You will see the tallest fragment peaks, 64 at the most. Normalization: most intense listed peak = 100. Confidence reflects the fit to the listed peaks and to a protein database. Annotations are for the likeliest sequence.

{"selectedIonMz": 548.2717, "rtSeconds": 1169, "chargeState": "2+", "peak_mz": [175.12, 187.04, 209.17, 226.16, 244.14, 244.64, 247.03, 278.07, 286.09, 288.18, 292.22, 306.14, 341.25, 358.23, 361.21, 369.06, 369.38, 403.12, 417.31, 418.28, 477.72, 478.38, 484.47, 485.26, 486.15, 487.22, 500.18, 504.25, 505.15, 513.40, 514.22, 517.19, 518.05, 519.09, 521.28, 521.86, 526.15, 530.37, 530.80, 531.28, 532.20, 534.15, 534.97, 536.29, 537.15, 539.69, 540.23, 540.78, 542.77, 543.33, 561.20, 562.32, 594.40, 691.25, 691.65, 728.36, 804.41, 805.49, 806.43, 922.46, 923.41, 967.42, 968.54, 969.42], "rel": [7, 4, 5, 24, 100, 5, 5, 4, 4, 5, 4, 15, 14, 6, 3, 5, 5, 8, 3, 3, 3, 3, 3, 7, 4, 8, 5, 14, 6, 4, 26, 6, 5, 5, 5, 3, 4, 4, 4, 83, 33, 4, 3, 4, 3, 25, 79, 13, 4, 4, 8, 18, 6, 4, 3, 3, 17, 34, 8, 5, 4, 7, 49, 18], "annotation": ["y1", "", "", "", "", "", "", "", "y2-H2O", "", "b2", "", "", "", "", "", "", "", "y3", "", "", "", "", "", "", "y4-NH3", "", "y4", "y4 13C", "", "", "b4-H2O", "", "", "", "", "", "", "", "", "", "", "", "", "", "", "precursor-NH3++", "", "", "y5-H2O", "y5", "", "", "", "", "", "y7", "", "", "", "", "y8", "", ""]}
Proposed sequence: KYNEGSLER, probability 99%
Precursor error: -6.2 ppm | Explained intensity: 21% | Backbone bonds with an ion: 6 of 8 | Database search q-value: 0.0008 | Protein: Sec1-like protein (AB1Y20_000015, A0AB34K790) | Order taken from the database: N3-E4, L7-E8

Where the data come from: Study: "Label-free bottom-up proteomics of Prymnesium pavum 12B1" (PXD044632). Material from Prymnesium parvum was analysed. Recorded for this sample: strain: 12B1; material: lyophilized cell pellet; extract: tryptic peptides (urea/SDS lysate). The proteins were cleaved with trypsin. The peptide ions were fragmented by CID; the mass spectrometer was Orbitrap Fusion. Fragment masses are of low resolution, good to about 0.5 m/z.